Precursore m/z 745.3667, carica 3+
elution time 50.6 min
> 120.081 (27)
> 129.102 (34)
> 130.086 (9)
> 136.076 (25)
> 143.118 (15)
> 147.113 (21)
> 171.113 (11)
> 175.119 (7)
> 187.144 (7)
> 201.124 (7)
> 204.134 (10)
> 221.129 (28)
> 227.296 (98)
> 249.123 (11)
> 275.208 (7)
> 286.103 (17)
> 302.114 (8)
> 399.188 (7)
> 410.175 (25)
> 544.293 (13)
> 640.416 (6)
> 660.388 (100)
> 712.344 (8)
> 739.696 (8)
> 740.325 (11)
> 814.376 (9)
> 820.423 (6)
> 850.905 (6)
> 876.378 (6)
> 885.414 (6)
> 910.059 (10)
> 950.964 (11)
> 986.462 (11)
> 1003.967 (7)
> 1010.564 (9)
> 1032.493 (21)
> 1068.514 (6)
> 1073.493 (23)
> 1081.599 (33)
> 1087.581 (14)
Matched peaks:
147.113	y1
275.208	y2
850.905	y14^2+
950.964	y16^2+
1032.493	y17^2+
712.344	y18^3+
171.113	b2
129.102	y1-H2O
130.086	y1-NH3
143.118	a2
739.696	p-NH3^3+
120.081	imm. F
136.076	imm. Y
First choice: VAYSLN[Deamidated]GHEFDFIHDVNKK (0.70); or VAYSLNGHEFDFIHDVN[Deamidated]KK (0.20); or another sequence or form (0.10)
Observed mass: 2233.078 Da

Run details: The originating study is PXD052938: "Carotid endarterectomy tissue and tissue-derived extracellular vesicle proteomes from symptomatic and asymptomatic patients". Sample source (organism): Homo sapiens. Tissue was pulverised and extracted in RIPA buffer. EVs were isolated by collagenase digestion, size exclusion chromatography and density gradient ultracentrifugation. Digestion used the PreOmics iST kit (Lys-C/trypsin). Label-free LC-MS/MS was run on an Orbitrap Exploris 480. The peptides come from proteins digested with trypsin. Tandem mass spectra were obtained on Orbitrap Exploris 480 by means of HCD fragmentation.